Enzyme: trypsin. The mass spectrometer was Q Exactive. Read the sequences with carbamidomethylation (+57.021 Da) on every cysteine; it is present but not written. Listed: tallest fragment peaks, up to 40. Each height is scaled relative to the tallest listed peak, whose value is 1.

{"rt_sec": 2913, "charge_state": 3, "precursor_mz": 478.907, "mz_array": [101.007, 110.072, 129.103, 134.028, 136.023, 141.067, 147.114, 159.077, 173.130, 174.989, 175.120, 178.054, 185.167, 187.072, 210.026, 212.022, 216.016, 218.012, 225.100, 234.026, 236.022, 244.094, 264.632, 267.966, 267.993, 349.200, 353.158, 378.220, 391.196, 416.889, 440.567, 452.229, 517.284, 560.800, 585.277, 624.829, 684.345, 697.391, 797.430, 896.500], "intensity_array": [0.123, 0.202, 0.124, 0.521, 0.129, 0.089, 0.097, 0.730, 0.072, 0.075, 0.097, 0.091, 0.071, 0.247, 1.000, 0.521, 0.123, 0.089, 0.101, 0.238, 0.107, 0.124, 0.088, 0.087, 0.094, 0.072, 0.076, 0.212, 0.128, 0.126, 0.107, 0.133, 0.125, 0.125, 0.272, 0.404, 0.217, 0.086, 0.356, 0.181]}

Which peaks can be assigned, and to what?
110.07 [H immonium]; 159.08 [a2]; 175.12 [y1]; 187.07 [b2]; 225.10 [int. SH]; 244.09 [b3]; 264.63 [y4 2+]; 353.16 [int. GASH]; 391.20 [y3]; 416.89 [y12 3+]; 440.57 [y13 3+]; 517.28 [y9 2+]; 560.80 [y10 2+]; 585.28 [y5]; 624.83 [y12 2+]; 684.35 [y6]; 797.43 [y7]; 896.50 [y8]

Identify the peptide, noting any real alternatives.
1. DAGASHVIVGHSER	99%